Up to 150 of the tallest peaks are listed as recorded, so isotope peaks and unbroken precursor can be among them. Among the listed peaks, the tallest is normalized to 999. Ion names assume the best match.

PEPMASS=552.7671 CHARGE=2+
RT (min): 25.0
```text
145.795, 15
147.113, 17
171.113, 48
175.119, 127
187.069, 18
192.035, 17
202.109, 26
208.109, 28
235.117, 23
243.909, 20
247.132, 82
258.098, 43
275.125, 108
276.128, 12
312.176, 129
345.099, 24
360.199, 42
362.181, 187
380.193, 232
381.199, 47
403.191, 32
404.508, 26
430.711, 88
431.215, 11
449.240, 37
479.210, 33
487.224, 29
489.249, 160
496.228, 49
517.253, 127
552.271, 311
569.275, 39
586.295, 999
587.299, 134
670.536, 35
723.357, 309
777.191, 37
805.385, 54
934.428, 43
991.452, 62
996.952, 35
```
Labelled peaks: y1+ +R at 175.12, y2+ +H at 312.18, y3+ +H at 449.24, y7+ at 805.39, y7++ at 403.19, y8+ +E at 934.43, y9+ +G at 991.45, y9++ at 496.23, b2+ +LG at 171.11, y9-H2O++ at 487.22
Possible sequences:
  LGEGNANHHR (confidence 99%)
Chemical formula: C44H69N19O15; Error: -2.2 ppm; Intensity explained: 16%; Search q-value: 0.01; Observed mass: 1103.520 Da

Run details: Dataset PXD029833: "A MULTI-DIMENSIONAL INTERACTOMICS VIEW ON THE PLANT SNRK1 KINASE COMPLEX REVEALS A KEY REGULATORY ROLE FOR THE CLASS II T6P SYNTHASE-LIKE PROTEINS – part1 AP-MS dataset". Material from Arabidopsis thaliana was analysed. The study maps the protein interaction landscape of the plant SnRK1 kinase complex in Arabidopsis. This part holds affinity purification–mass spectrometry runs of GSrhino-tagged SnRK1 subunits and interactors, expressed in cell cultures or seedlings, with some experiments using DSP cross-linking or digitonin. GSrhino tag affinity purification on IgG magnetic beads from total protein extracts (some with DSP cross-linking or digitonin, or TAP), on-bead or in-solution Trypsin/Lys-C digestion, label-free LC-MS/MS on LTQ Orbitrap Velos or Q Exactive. The digestion used trypsin.